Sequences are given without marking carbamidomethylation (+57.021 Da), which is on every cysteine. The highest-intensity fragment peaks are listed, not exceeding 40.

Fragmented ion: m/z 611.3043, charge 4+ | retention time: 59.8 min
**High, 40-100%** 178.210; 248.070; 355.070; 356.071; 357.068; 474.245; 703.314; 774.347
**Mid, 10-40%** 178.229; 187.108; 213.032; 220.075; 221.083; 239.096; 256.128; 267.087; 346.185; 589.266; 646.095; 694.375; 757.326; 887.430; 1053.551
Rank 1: SCVGVFQHGK(gg)VEIIANDQGNR [0.90]
Chemical formula: C102H164N34O34S
Monoisotopic mass: 2441.1870 Da
Error: +0.5 ppm
Explained intensity: 43%
Bonds covered: 7 of 20
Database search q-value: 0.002
Matched peaks: 220.075: a(2), 248.070: b(2), 346.185: y(3), 474.245: y(4), 589.266: y(5), 703.314: y(6), 757.326: y(7)-NH3, 774.347: y(7), 887.430: y(8)

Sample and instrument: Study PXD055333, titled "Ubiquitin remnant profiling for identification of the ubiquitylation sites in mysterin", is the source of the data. Taxon: Homo sapiens. Recorded for this sample: strain: HEK293T; material: cells; extract: K-ε-GG ubiquitin remnant peptide enrichment. Enzyme: trypsin. For these measurements the instrument was Orbitrap Fusion Lumos and fragmentation was done by HCD.